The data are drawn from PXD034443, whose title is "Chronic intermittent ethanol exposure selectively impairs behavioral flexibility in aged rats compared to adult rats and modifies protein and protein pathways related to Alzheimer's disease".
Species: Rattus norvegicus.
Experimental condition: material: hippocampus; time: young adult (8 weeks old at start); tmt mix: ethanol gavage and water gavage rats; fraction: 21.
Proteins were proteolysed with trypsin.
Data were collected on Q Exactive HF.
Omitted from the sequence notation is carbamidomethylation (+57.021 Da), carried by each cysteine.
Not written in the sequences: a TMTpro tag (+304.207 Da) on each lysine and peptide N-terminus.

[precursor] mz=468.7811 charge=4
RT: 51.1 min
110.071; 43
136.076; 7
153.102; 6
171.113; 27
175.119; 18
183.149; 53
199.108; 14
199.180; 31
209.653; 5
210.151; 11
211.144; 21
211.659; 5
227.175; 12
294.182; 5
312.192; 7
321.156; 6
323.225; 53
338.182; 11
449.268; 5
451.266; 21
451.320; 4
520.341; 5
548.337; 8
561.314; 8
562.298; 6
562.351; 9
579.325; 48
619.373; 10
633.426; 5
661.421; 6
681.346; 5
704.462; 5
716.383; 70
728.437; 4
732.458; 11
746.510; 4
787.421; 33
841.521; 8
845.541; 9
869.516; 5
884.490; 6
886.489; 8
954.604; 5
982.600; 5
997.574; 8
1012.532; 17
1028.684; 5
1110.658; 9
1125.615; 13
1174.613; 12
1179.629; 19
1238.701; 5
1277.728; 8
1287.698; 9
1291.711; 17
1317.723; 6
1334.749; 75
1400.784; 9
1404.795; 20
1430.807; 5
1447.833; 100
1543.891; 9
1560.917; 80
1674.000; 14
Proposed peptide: TPILLGSVAHQIYR
Conf.: 0.99
Competing matches: nothing close
PTMs: only the fixed ones; Formula: C80[13C]7H143N21[15N]2O22; Theoretical neutral mass: 1871.0954 Da; Intensity explained: 29%; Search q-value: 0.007; Protein match: 3-hydroxyisobutyrate dehydrogenase, mitochondrial (Hibadh, P29266); Measured neutral mass: 1871.095 Da; Stretches of unproven order: T1-S7
Peaks accounted for: [(175.119, "y1"), (338.182, "y2"), (451.266, "y3"), (579.325, "y4"), (716.383, "y5"), (787.421, "y6"), (886.489, "y7"), (321.156, "y2-NH3"), (561.314, "y4-H2O"), (562.298, "y4-NH3"), (1012.532, "y9-H2O"), (1125.615, "y10-H2O"), (1238.701, "y11-H2O"), (110.071, "Imm-H"), (136.076, "Imm-Y")]